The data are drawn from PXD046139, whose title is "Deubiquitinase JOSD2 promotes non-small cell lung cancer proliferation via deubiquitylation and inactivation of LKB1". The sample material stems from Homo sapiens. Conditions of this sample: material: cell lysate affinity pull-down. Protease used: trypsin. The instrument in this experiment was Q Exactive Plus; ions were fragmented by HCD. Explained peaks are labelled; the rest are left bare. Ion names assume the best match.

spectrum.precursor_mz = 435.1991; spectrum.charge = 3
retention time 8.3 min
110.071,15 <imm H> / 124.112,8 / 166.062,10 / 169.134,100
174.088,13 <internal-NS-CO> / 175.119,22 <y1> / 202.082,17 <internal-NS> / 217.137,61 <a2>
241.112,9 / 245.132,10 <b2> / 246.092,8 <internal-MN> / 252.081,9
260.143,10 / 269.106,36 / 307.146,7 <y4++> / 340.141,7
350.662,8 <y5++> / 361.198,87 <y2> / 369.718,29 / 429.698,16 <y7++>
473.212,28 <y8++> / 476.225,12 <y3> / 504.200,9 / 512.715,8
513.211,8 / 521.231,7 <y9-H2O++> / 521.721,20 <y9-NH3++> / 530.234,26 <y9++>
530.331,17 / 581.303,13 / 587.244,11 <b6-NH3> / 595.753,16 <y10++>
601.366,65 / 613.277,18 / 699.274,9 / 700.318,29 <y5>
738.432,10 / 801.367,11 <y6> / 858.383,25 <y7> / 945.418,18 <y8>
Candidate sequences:
1. LMNSGTSHDWR (99%)
PTMs: none
Molecular formula: C54H82N18O18S
Monoisotopic mass: 1302.5775 Da
Explained intensity: 55%
Bonds covered: 10 of 10
Species: Homo sapiens
Precursor neutral mass: 1302.575 Da